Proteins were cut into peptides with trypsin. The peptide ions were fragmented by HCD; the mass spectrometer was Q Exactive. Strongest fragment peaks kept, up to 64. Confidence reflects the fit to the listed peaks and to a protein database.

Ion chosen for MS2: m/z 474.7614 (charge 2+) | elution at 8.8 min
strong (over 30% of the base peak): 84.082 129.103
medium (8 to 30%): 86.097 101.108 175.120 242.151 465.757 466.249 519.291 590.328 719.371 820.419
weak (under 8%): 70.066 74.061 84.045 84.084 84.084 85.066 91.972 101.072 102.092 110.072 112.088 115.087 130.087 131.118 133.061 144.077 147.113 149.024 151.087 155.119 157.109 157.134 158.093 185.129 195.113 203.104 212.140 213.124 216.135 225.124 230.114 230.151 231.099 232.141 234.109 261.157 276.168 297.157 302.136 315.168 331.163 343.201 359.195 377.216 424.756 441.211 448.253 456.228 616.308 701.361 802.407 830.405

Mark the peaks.
175.120: y1, 276.168: y2, 377.216: y3, 448.253: y4, 519.291: y5, 590.328: y6, 719.371: y7, 820.419: y8, 230.151: b2, 359.195: b3, 157.109: y1-H2O, 158.093: y1-NH3, 701.361: y7-H2O, 802.407: y8-H2O, 212.140: b2-H2O, 213.124: b2-NH3, 101.108: a1, 465.757: precursor-H2O++, 466.249: precursor-NH3++, 302.136: internal TEA, 315.168: internal AAAT, 74.061: imm. T, 84.045: imm. E-H2O, 84.082: imm. K-NH3, 112.088: imm. R-NH3

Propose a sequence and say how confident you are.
{"KTEAAATTR": "99%"}

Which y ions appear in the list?
y1, y2, y3, y4, y5, y6, y7 and y8.

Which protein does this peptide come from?
Microtubule-associated protein 4 (MAP4, P27816), residues 959 to 967.

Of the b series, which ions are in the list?
b2 and b3.

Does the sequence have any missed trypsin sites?
1 altogether: after K1.